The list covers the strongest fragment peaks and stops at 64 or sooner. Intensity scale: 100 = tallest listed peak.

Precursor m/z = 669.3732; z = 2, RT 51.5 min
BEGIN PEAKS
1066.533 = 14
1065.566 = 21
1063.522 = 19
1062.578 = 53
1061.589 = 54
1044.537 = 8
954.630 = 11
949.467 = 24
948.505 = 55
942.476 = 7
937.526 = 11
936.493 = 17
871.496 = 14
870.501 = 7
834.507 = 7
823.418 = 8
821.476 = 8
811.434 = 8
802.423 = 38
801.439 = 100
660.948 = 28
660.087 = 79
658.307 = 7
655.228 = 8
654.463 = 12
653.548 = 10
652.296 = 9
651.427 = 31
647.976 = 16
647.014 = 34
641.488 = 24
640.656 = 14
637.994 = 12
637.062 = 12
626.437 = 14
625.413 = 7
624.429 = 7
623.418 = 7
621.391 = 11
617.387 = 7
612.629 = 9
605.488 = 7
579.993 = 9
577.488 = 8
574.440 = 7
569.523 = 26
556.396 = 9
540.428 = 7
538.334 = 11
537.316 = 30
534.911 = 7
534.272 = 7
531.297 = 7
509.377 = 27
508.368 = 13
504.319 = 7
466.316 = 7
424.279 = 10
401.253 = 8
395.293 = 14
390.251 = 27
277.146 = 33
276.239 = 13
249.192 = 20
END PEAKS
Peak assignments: 277.15: b2, 390.25: b3, 531.30: y9^2, 537.32: b4, 801.44: y7, 834.51: b7, 948.51: y8, 1044.54: b9-18, 1061.59: y9, 1062.58: b9
Top candidate: YLLFPSLEVKE
Assignment confidence: secure
Modifications: none
Elemental formula: C65H100N12O18
Calculated mass: 1336.7279 Da
Bonds covered: 5 of 10
Observed mass: 1336.732 Da
Specificity: one end was not made by the enzyme
Order taken from the database: Y1-L2, P5-L7, E8-V9, K10-E11

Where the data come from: Sample details: run type: standard; material: synthetic tryptic peptide pool. Data were collected with CID fragmentation on Orbitrap Fusion ETD. Source: synthetic peptides.